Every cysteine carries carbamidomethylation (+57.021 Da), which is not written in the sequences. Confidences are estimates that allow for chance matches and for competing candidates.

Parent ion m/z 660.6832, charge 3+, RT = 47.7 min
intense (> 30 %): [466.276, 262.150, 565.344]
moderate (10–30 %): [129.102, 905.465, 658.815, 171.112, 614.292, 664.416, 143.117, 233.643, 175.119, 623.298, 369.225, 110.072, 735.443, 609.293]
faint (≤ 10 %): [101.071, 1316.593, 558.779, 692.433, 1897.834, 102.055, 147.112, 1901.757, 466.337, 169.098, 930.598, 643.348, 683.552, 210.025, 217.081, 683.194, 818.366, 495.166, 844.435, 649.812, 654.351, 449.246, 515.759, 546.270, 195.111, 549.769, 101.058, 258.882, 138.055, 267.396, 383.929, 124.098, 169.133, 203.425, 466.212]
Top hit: VASTRPTMQGSEAVVPPPR 99%
PTMs: none
Theoretical neutral mass: 1979.0258 Da
Precursor mass error: +1.0 ppm
Intensity explained: 58%
Measured neutral mass: 1979.028 Da
Order not shown by the fragments: V1-A2, S3-M8, Q9-S11
Fragment ions:
ion	m/z
immonium Q	101.071
immonium E	102.055
a2	143.117
b2	171.112
y1	175.119
internal-PP	195.111
internal-SE	217.081
y4 2+	233.643
y3	369.225
y4-NH3	449.246
y4	466.276
b11-H2O 2+	549.769
b11 2+	558.779
y5	565.344
b12-H2O 2+	614.292
b12 2+	623.298
b13-H2O 2+	649.812
b13 2+	658.815
y6	664.416
y7	735.443
b8	844.435
y17 2+	905.465

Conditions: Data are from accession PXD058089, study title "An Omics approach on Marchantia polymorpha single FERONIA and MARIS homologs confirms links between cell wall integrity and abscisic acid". Organism: Marchantia polymorpha. The sample: run type: fraction series; material: thallus with rhizoids; pooled conditions: Tak-1, Tak-2, Mpfer-1, Mpmri-1; extract: strong cation exchange fractionation; fraction: SCX fraction 8. Enzyme: trypsin. Fragmentation: HCD; instrument: Q Exactive Plus.